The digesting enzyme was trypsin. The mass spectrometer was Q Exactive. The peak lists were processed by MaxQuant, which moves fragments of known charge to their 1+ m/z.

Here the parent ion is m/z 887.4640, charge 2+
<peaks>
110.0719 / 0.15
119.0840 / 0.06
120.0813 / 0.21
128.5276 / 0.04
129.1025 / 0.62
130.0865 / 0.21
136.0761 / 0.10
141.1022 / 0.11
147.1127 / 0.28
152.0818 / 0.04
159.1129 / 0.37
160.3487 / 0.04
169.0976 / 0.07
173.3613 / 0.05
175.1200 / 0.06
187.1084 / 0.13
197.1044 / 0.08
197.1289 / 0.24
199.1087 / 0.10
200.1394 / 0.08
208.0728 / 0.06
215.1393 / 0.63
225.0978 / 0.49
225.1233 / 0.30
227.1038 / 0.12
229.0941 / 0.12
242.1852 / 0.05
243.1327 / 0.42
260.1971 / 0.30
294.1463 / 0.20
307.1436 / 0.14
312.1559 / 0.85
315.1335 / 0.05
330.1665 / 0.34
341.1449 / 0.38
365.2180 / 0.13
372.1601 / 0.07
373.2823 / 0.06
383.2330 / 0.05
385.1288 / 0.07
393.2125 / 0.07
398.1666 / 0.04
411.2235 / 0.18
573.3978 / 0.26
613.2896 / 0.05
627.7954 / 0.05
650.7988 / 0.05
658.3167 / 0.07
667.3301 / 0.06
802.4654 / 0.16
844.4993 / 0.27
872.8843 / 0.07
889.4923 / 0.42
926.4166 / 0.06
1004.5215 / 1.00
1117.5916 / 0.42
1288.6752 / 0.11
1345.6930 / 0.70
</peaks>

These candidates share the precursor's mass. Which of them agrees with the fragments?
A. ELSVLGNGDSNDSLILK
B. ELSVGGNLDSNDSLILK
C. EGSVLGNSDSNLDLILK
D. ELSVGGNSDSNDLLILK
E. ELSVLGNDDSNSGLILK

Choice B (ELSVGGNLDSNDSLILK).

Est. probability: 0.99
Annotation:
| m/z | ion |
|---|---|
| 129.1025 | y1-H2O |
| 130.0865 | y1-NH3 |
| 147.1127 | y1 |
| 159.1129 | int SV-CO |
| 169.0976 | int SV-H2O |
| 187.1084 | int SV |
| 215.1393 | a2 |
| 225.1233 | b2-H2O |
| 229.0941 | int GGN |
| 242.1852 | y2-H2O |
| 243.1327 | b2 |
| 260.1971 | y2 |
| 312.1559 | b3-H2O |
| 330.1665 | b3 |
| 373.2823 | y3 |
| 411.2235 | b4-H2O |
| 573.3978 | y5 |
| 802.4654 | y7 |
| 889.4923 | y8 |
| 1004.5215 | y9 |
| 1117.5916 | y10 |
| 1288.6752 | y12 |
| 1345.6930 | y13 |